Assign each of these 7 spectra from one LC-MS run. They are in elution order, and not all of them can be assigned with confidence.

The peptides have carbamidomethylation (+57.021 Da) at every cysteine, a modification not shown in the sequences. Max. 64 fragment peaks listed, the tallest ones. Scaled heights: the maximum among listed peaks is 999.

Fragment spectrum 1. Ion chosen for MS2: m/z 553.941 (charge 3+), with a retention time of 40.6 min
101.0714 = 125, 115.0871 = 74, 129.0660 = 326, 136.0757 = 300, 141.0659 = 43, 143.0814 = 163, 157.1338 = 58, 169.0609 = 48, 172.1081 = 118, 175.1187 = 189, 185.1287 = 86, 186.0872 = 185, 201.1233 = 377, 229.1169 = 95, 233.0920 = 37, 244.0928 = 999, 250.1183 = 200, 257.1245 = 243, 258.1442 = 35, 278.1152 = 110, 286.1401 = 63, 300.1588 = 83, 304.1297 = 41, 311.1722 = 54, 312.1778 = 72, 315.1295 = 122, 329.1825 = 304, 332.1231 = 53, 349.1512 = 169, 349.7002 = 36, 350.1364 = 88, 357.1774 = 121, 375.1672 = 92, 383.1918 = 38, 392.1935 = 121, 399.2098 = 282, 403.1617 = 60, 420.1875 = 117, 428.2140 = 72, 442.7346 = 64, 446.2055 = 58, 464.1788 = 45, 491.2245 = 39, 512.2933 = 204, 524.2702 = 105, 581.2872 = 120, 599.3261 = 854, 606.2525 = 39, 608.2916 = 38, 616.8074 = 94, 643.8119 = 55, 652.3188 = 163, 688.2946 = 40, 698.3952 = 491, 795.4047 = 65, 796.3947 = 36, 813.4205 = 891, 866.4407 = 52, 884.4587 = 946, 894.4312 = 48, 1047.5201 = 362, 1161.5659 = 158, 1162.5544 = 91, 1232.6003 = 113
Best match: AGDIAANYADVSLSHR
Est. probability: 99%
Modifications: none
Calculated mass: 1658.8012 Da
Peaks accounted for:
101.0714 = 125 <a2>, 115.0871 = 74 <AA-28 internal>, 129.0660 = 326 <b2>, 136.0757 = 300 <immonium Y>, 141.0659 = 43 <unassigned>, 143.0814 = 163 <AA internal>, 157.1338 = 58 <IA-28 internal>, 169.0609 = 48 <unassigned>, 172.1081 = 118 <unassigned>, 175.1187 = 189 <y1>, 185.1287 = 86 <IA internal>, 186.0872 = 185 <AN internal>, 201.1233 = 377 <SL internal>, 229.1169 = 95 <DI internal>, 233.0920 = 37 <unassigned>, 244.0928 = 999 <b3>, 250.1183 = 200 <NY-28 internal>, 257.1245 = 243 <AAN internal>, 258.1442 = 35 <unassigned>, 278.1152 = 110 <NY internal>, 286.1401 = 63 <GDI internal>, 300.1588 = 83 <unassigned>, 304.1297 = 41 <unassigned>, 311.1722 = 54 <unassigned>, 312.1778 = 72 <y2>, 315.1295 = 122 <unassigned>, 329.1825 = 304 <a4>, 332.1231 = 53 <unassigned>, 349.1512 = 169 <ANY internal>, 349.7002 = 36 <y6^2>, 350.1364 = 88 <YAD internal>, 357.1774 = 121 <b4>, 375.1672 = 92 <unassigned>, 383.1918 = 38 <unassigned>, 392.1935 = 121 <unassigned>, 399.2098 = 282 <y3>, 403.1617 = 60 <unassigned>, 420.1875 = 117 <AANY internal>, 428.2140 = 72 <b5>, 442.7346 = 64 <y8^2>, 446.2055 = 58 <unassigned>, 464.1788 = 45 <NYAD internal>, 491.2245 = 39 <unassigned>, 512.2933 = 204 <y4>, 524.2702 = 105 <y9^2>, 581.2872 = 120 <y10^2>, 599.3261 = 854 <y5>, 606.2525 = 39 <unassigned>, 608.2916 = 38 <y11-17^2>, 616.8074 = 94 <y11^2>, 643.8119 = 55 <y12-17^2>, 652.3188 = 163 <y12^2>, 688.2946 = 40 <unassigned>, 698.3952 = 491 <y6>, 795.4047 = 65 <y7-18>, 796.3947 = 36 <y7-17>, 813.4205 = 891 <y7>, 866.4407 = 52 <y8-18>, 884.4587 = 946 <y8>, 894.4312 = 48 <unassigned>, 1047.5201 = 362 <y9>, 1161.5659 = 158 <y10>, 1162.5544 = 91 <unassigned>, 1232.6003 = 113 <y11>

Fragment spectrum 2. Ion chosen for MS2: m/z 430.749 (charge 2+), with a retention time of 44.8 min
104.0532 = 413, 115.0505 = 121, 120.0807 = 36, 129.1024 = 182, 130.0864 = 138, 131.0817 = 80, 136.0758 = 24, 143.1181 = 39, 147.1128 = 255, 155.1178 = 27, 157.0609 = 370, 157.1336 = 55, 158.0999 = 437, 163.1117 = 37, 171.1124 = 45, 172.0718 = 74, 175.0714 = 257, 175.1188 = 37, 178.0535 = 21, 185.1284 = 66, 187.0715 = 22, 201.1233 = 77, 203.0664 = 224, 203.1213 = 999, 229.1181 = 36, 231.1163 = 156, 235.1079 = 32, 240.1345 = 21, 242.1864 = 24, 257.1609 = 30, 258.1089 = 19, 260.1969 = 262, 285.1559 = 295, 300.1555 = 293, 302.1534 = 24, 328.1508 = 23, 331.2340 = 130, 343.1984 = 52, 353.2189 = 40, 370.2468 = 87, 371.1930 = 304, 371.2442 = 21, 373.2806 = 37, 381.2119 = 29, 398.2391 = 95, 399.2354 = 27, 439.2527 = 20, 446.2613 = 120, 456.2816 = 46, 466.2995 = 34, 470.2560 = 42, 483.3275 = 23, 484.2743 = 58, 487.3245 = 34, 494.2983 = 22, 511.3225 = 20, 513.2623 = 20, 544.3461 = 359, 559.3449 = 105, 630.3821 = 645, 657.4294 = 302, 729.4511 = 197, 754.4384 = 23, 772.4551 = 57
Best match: MVALDALK
Est. probability: 99%
Modifications: none
Calculated mass: 859.4837 Da
Peaks accounted for:
104.0532 = 413 <immonium M>, 115.0505 = 121 <unassigned>, 120.0807 = 36 <unassigned>, 129.1024 = 182 <y1-18>, 130.0864 = 138 <y1-17>, 131.0817 = 80 <unassigned>, 136.0758 = 24 <unassigned>, 143.1181 = 39 <VA-28 internal>, 147.1128 = 255 <y1>, 155.1178 = 27 <unassigned>, 157.0609 = 370 <unassigned>, 157.1336 = 55 <AL-28 internal>, 158.0999 = 437 <unassigned>, 163.1117 = 37 <unassigned>, 171.1124 = 45 <VA internal>, 172.0718 = 74 <unassigned>, 175.0714 = 257 <unassigned>, 175.1188 = 37 <unassigned>, 178.0535 = 21 <unassigned>, 185.1284 = 66 <AL internal>, 187.0715 = 22 <DA internal>, 201.1233 = 77 <LD-28 internal>, 203.0664 = 224 <unassigned>, 203.1213 = 999 <a2>, 229.1181 = 36 <LD internal>, 231.1163 = 156 <b2>, 235.1079 = 32 <unassigned>, 240.1345 = 21 <unassigned>, 242.1864 = 24 <y2-18>, 257.1609 = 30 <unassigned>, 258.1089 = 19 <unassigned>, 260.1969 = 262 <y2>, 285.1559 = 295 <unassigned>, 300.1555 = 293 <ALD internal>, 302.1534 = 24 <b3>, 328.1508 = 23 <unassigned>, 331.2340 = 130 <y3>, 343.1984 = 52 <unassigned>, 353.2189 = 40 <unassigned>, 370.2468 = 87 <unassigned>, 371.1930 = 304 <ALDA internal>, 371.2442 = 21 <unassigned>, 373.2806 = 37 <unassigned>, 381.2119 = 29 <unassigned>, 398.2391 = 95 <unassigned>, 399.2354 = 27 <unassigned>, 439.2527 = 20 <unassigned>, 446.2613 = 120 <y4>, 456.2816 = 46 <unassigned>, 466.2995 = 34 <unassigned>, 470.2560 = 42 <unassigned>, 483.3275 = 23 <unassigned>, 484.2743 = 58 <unassigned>, 487.3245 = 34 <unassigned>, 494.2983 = 22 <unassigned>, 511.3225 = 20 <unassigned>, 513.2623 = 20 <unassigned>, 544.3461 = 359 <unassigned>, 559.3449 = 105 <y5>, 630.3821 = 645 <y6>, 657.4294 = 302 <unassigned>, 729.4511 = 197 <y7>, 754.4384 = 23 <unassigned>, 772.4551 = 57 <unassigned>

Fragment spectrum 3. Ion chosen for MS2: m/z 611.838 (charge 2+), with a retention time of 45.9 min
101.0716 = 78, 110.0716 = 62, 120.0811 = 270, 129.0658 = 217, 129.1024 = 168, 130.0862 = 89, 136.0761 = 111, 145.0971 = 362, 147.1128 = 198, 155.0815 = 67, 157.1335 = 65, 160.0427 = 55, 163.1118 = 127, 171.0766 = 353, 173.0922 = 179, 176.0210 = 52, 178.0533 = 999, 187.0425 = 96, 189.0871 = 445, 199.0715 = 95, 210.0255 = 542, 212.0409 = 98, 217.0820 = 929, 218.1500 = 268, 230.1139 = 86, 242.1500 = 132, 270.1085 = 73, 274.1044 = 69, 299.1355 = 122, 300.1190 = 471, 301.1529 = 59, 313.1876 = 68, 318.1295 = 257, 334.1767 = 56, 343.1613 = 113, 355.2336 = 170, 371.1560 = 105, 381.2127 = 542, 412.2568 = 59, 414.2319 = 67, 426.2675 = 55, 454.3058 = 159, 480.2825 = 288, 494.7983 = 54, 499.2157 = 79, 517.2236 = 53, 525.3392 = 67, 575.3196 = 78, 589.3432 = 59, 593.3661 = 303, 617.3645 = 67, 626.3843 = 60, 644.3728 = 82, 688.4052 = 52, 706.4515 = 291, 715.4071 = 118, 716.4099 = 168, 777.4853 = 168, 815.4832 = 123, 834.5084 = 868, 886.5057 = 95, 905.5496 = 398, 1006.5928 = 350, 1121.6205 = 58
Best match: TDTAGAILVYAK
Est. probability: 99%
Modifications: none
Calculated mass: 1221.6605 Da
Peaks accounted for:
101.0716 = 78 <AG-28 internal>, 110.0716 = 62 <unassigned>, 120.0811 = 270 <unassigned>, 129.0658 = 217 <AG internal>, 129.1024 = 168 <y1-18>, 130.0862 = 89 <y1-17>, 136.0761 = 111 <immonium Y>, 145.0971 = 362 <TA-28 internal>, 147.1128 = 198 <y1>, 155.0815 = 67 <TA-18 internal>, 157.1335 = 65 <unassigned>, 160.0427 = 55 <unassigned>, 163.1118 = 127 <unassigned>, 171.0766 = 353 <unassigned>, 173.0922 = 179 <TA internal>, 176.0210 = 52 <unassigned>, 178.0533 = 999 <unassigned>, 187.0425 = 96 <unassigned>, 189.0871 = 445 <a2>, 199.0715 = 95 <b2-18>, 210.0255 = 542 <unassigned>, 212.0409 = 98 <unassigned>, 217.0820 = 929 <b2>, 218.1500 = 268 <y2>, 230.1139 = 86 <TAG internal>, 242.1500 = 132 <GAI internal>, 270.1085 = 73 <unassigned>, 274.1044 = 69 <unassigned>, 299.1355 = 122 <unassigned>, 300.1190 = 471 <b3-18>, 301.1529 = 59 <TAGA internal>, 313.1876 = 68 <AGAI internal>, 318.1295 = 257 <b3>, 334.1767 = 56 <VYA internal>, 343.1613 = 113 <unassigned>, 355.2336 = 170 <GAIL internal>, 371.1560 = 105 <b4-18>, 381.2127 = 542 <y3>, 412.2568 = 59 <unassigned>, 414.2319 = 67 <unassigned>, 426.2675 = 55 <unassigned>, 454.3058 = 159 <unassigned>, 480.2825 = 288 <y4>, 494.7983 = 54 <y10-18^2>, 499.2157 = 79 <b6-18>, 517.2236 = 53 <b6>, 525.3392 = 67 <unassigned>, 575.3196 = 78 <unassigned>, 589.3432 = 59 <unassigned>, 593.3661 = 303 <y5>, 617.3645 = 67 <unassigned>, 626.3843 = 60 <unassigned>, 644.3728 = 82 <unassigned>, 688.4052 = 52 <unassigned>, 706.4515 = 291 <y6>, 715.4071 = 118 <unassigned>, 716.4099 = 168 <unassigned>, 777.4853 = 168 <y7>, 815.4832 = 123 <unassigned>, 834.5084 = 868 <y8>, 886.5057 = 95 <unassigned>, 905.5496 = 398 <y9>, 1006.5928 = 350 <y10>, 1121.6205 = 58 <y11>

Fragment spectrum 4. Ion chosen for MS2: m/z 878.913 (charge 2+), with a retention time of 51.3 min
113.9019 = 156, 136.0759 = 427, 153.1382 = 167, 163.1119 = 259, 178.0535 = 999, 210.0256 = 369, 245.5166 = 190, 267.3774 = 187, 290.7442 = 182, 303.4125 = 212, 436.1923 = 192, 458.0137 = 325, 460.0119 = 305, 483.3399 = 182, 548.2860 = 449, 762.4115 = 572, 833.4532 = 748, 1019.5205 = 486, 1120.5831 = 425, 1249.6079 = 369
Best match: YGGTEETWATLCQLK
Est. probability: 90%
Modifications: only the fixed ones
Calculated mass: 1755.8138 Da
Peaks accounted for:
113.9019 = 156 <unassigned>, 136.0759 = 427 <immonium Y>, 153.1382 = 167 <unassigned>, 163.1119 = 259 <unassigned>, 178.0535 = 999 <unassigned>, 210.0256 = 369 <unassigned>, 245.5166 = 190 <unassigned>, 267.3774 = 187 <unassigned>, 290.7442 = 182 <unassigned>, 303.4125 = 212 <unassigned>, 436.1923 = 192 <unassigned>, 458.0137 = 325 <unassigned>, 460.0119 = 305 <unassigned>, 483.3399 = 182 <unassigned>, 548.2860 = 449 <y4>, 762.4115 = 572 <y6>, 833.4532 = 748 <y7>, 1019.5205 = 486 <y8>, 1120.5831 = 425 <y9>, 1249.6079 = 369 <y10>

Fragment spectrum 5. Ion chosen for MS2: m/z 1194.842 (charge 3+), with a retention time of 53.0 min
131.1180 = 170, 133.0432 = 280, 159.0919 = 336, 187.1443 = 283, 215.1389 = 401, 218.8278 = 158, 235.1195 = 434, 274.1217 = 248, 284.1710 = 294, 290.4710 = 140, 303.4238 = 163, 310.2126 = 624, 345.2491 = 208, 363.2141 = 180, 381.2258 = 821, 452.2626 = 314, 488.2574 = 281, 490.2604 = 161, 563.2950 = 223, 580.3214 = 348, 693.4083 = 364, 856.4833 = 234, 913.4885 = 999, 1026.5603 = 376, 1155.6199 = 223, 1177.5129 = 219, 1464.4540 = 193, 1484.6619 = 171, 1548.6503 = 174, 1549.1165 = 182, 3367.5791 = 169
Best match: LTICPEEENM[+15.9949]DDQWM[+15.9949]QDEMEIGYIQAPHK
Est. probability: 55%
Lower-ranked matches: LTICPEEENMDDQWM[+15.9949]QDEM[+15.9949]EIGYIQAPHK 20%; LTICPEEENM[+15.9949]DDQWMQDEM[+15.9949]EIGYIQAPHK 15%
Same sequence; the site is what is uncertain.
Protein's organism: Homo sapiens
Peaks accounted for, taking the likeliest candidate:
131.1180 = 170 <unassigned>, 133.0432 = 280 <immonium C(cam)>, 159.0919 = 336 <immonium W>, 187.1443 = 283 <a2>, 215.1389 = 401 <b2>, 218.8278 = 158 <unassigned>, 235.1195 = 434 <PH internal>, 274.1217 = 248 <IC internal>, 284.1710 = 294 <y2>, 290.4710 = 140 <unassigned>, 303.4238 = 163 <unassigned>, 310.2126 = 624 <b3-18>, 345.2491 = 208 <unassigned>, 363.2141 = 180 <y3-18>, 381.2258 = 821 <y3>, 452.2626 = 314 <y4>, 488.2574 = 281 <b4>, 490.2604 = 161 <unassigned>, 563.2950 = 223 <y5-17>, 580.3214 = 348 <y5>, 693.4083 = 364 <y6>, 856.4833 = 234 <y7>, 913.4885 = 999 <y8>, 1026.5603 = 376 <y9>, 1155.6199 = 223 <y10>, 1177.5129 = 219 <unassigned>, 1464.4540 = 193 <unassigned>, 1484.6619 = 171 <unassigned>, 1548.6503 = 174 <unassigned>, 1549.1165 = 182 <unassigned>, 3367.5791 = 169 <unassigned>

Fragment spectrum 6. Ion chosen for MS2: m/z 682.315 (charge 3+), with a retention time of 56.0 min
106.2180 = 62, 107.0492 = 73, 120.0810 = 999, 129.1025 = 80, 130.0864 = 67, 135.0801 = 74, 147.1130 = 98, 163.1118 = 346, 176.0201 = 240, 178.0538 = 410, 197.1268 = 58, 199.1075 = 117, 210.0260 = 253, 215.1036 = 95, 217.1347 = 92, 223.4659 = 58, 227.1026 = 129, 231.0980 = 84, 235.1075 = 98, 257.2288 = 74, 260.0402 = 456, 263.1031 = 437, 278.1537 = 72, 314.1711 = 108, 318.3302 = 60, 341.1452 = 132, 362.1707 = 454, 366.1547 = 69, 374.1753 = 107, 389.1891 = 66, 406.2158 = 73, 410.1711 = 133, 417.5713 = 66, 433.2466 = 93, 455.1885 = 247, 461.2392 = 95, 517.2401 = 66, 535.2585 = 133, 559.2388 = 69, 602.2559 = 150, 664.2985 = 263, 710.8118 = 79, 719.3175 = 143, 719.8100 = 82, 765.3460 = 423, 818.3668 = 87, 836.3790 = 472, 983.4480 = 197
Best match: FDVVFPENNFATEEQMK
Est. probability: 99%
Modifications: none
Calculated mass: 2043.9248 Da
Peaks accounted for:
106.2180 = 62 <unassigned>, 107.0492 = 73 <unassigned>, 120.0810 = 999 <immonium F>, 129.1025 = 80 <y1-18>, 130.0864 = 67 <y1-17>, 135.0801 = 74 <unassigned>, 147.1130 = 98 <y1>, 163.1118 = 346 <unassigned>, 176.0201 = 240 <unassigned>, 178.0538 = 410 <unassigned>, 197.1268 = 58 <unassigned>, 199.1075 = 117 <PE-28 internal>, 210.0260 = 253 <unassigned>, 215.1036 = 95 <DV internal>, 217.1347 = 92 <unassigned>, 223.4659 = 58 <unassigned>, 227.1026 = 129 <PE internal>, 231.0980 = 84 <TE internal>, 235.1075 = 98 <a2>, 257.2288 = 74 <unassigned>, 260.0402 = 456 <unassigned>, 263.1031 = 437 <b2>, 278.1537 = 72 <y2>, 314.1711 = 108 <DVV internal>, 318.3302 = 60 <unassigned>, 341.1452 = 132 <PEN internal>, 362.1707 = 454 <b3>, 366.1547 = 69 <unassigned>, 374.1753 = 107 <y6-18^2>, 389.1891 = 66 <y3-17>, 406.2158 = 73 <y3>, 410.1711 = 133 <unassigned>, 417.5713 = 66 <unassigned>, 433.2466 = 93 <a4>, 455.1885 = 247 <PENN internal>, 461.2392 = 95 <b4>, 517.2401 = 66 <y4-18>, 535.2585 = 133 <y4>, 559.2388 = 69 <unassigned>, 602.2559 = 150 <PENNF internal>, 664.2985 = 263 <y5>, 710.8118 = 79 <y12-17^2>, 719.3175 = 143 <y12^2>, 719.8100 = 82 <unassigned>, 765.3460 = 423 <y6>, 818.3668 = 87 <y7-18>, 836.3790 = 472 <y7>, 983.4480 = 197 <y8>

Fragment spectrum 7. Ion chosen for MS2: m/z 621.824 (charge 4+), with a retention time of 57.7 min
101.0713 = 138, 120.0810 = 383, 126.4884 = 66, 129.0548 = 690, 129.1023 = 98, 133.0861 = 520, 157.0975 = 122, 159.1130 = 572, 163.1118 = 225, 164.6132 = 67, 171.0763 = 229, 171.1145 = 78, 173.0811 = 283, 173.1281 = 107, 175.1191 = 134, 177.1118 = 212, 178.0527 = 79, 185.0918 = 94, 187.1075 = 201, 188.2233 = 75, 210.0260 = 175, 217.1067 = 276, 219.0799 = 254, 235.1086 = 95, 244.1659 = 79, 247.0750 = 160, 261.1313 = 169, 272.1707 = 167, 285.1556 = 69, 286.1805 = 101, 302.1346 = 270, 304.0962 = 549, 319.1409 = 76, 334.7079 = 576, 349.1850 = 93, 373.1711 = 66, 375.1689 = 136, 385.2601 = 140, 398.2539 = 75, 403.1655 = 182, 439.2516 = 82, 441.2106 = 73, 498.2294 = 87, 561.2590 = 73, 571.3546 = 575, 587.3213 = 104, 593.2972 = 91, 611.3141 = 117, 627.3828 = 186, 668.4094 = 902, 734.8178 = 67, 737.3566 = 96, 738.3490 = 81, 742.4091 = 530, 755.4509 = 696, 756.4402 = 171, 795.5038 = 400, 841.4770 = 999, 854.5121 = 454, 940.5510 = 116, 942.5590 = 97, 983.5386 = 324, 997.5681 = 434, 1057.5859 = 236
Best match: GPQTGGISGLDSFGNLEVSPPVTVR
Est. probability: 90%
Modifications: none
Calculated mass: 2483.2656 Da
Protein's organism: Homo sapiens
Peaks accounted for:
101.0713 = 138 <immonium Q>, 120.0810 = 383 <immonium F>, 126.4884 = 66 <unassigned>, 129.0548 = 690 <unassigned>, 129.1023 = 98 <unassigned>, 133.0861 = 520 <unassigned>, 157.0975 = 122 <unassigned>, 159.1130 = 572 <unassigned>, 163.1118 = 225 <unassigned>, 164.6132 = 67 <unassigned>, 171.0763 = 229 <unassigned>, 171.1145 = 78 <unassigned>, 173.0811 = 283 <unassigned>, 173.1281 = 107 <unassigned>, 175.1191 = 134 <y1>, 177.1118 = 212 <unassigned>, 178.0527 = 79 <unassigned>, 185.0918 = 94 <unassigned>, 187.1075 = 201 <unassigned>, 188.2233 = 75 <unassigned>, 210.0260 = 175 <unassigned>, 217.1067 = 276 <unassigned>, 219.0799 = 254 <unassigned>, 235.1086 = 95 <unassigned>, 244.1659 = 79 <unassigned>, 247.0750 = 160 <unassigned>, 261.1313 = 169 <unassigned>, 272.1707 = 167 <unassigned>, 285.1556 = 69 <GNL internal>, 286.1805 = 101 <y5^2>, 302.1346 = 270 <unassigned>, 304.0962 = 549 <unassigned>, 319.1409 = 76 <FGN internal>, 334.7079 = 576 <y6^2>, 349.1850 = 93 <unassigned>, 373.1711 = 66 <SGLD internal>, 375.1689 = 136 <unassigned>, 385.2601 = 140 <unassigned>, 398.2539 = 75 <unassigned>, 403.1655 = 182 <unassigned>, 439.2516 = 82 <unassigned>, 441.2106 = 73 <b5>, 498.2294 = 87 <b6>, 561.2590 = 73 <unassigned>, 571.3546 = 575 <y5>, 587.3213 = 104 <unassigned>, 593.2972 = 91 <b7-18>, 611.3141 = 117 <b7>, 627.3828 = 186 <unassigned>, 668.4094 = 902 <y6>, 734.8178 = 67 <unassigned>, 737.3566 = 96 <b9-18>, 738.3490 = 81 <b9-17>, 742.4091 = 530 <y14-18^2>, 755.4509 = 696 <y7>, 756.4402 = 171 <unassigned>, 795.5038 = 400 <unassigned>, 841.4770 = 999 <unassigned>, 854.5121 = 454 <y8>, 940.5510 = 116 <unassigned>, 942.5590 = 97 <unassigned>, 983.5386 = 324 <y9>, 997.5681 = 434 <unassigned>, 1057.5859 = 236 <unassigned>

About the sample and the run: Protein digestion was performed with trypsin. Acquisition details: instrument Q Exactive, fragmentation HCD.